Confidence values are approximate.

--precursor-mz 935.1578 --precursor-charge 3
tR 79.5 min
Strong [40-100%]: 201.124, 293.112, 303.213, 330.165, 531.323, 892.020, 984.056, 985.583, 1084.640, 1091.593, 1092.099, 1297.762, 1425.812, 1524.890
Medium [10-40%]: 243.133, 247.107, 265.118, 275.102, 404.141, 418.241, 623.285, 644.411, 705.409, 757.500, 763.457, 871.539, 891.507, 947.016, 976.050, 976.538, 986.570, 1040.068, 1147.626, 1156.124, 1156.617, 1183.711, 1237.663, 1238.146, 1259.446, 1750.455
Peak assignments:
201.124 b2
243.133 internal-LE
265.118 internal-EY-CO
275.102 internal-EY-H2O
293.112 internal-EY
303.213 y2
330.165 b3
418.241 y3
531.323 y4
644.411 y5
757.500 y6
871.539 y7
891.507 y16^2
947.016 y17-NH3^2
984.056 y18^2
985.583 y8
1084.640 y9
1091.593 y20^2
1092.099 y20^2 13C
1147.626 y21-NH3^2
1156.124 y21^2
1156.617 y21^2 13C
1183.711 y10
1237.663 y22^2
1297.762 y11
1425.812 y12
1524.890 y13
Hits:
* SLEYESQGQGSIVQNVVNNLIIDKR [0.99]
PTMs: none
Chemical formula: C120H199N35O42
Theoretical neutral mass: 2802.4512 Da
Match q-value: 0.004
Order not fixed by the main ion series: S1-L2, S6-Q7, G8-Q9, G10-I12, K24-R25

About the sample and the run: organism=Bombyx mori. Proteomic analysis of three desiccated silkworm cocoons from a Bronze Age archaeological site in southern Central Asia, to identify their species. Ancient cocoon peptides were compared with modern reference cocoons of domesticated Bombyx mori and wild Bombyx mandarina, using silk protein databases. Recorded for this sample: material: ancient cocoon; setting: archaeological, Bronze Age (about 2000 BCE). Digestion enzyme: trypsin. Measured on Q Exactive (HCD).